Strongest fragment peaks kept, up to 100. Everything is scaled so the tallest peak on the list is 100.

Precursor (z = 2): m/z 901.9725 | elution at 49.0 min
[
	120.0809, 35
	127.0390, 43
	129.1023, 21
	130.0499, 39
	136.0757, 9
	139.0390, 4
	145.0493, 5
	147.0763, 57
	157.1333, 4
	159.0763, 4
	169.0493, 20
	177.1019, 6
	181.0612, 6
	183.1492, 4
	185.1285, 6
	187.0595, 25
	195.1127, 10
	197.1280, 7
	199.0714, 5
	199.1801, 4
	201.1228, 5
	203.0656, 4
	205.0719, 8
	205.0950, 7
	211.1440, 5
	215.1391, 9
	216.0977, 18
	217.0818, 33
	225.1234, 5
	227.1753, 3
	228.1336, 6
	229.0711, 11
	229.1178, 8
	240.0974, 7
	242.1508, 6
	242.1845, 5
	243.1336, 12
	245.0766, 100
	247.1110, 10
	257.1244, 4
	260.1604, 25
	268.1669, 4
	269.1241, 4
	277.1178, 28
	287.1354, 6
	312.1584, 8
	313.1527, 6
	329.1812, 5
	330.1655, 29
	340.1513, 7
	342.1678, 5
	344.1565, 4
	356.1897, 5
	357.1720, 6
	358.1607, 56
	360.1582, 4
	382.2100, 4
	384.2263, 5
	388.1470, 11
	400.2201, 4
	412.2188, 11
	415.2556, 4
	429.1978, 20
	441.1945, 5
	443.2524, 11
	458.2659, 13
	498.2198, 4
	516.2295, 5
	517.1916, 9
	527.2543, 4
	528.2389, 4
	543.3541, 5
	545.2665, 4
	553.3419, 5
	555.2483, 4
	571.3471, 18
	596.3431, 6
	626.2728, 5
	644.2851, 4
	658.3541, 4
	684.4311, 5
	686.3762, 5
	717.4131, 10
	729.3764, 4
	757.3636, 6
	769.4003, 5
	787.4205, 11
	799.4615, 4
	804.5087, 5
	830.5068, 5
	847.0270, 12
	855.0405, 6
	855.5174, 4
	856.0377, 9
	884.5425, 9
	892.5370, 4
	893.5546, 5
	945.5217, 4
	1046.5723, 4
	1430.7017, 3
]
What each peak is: 147.0763 [y1 +Q] | 260.1604 [y2 +I] | 717.4131 [y6] | 945.5217 [y8 +DL] | 1046.5723 [y9 +T] | 245.0766 [b2 +DE] | 358.1607 [b3 +L] | 429.1978 [b4 +A] | 516.2295 [b5 +S] | 644.2851 [b6 +Q] | 1430.7017 [b13] | 130.0499 [y1-NH3] | 242.1508 [y2-H2O] | 243.1336 [y2-NH3] | 340.1513 [b3-H2O] | 498.2198 [b5-H2O] | 626.2728 [b6-H2O] | 217.0818 [a2] | 330.1655 [a3] | 269.1241 [internal ASQ-H2O] | 287.1354 [internal ASQ] | 329.1812 [internal SQL] | 400.2201 [internal LASQ] | 443.2524 [internal LTDL]
Candidates, best first:
1) DELASQLTDLKSELIQ	almost certain
Modifications: none
Elemental formula: C77H131N19O30
Calculated mass: 1801.9309 Da
Precursor mass error: -0.3 ppm
Cleavages seen: 11 of 15
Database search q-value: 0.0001
Source protein: 60S ribosomal protein-like protein L35 (AA0117_g150, A0A177DRK0)
Measured neutral mass: 1801.930 Da
Residues whose order the peaks leave open: D1-E2, D9-L10, K11-E13

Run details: The protease used was trypsin. Mass spectrometer: Q Exactive.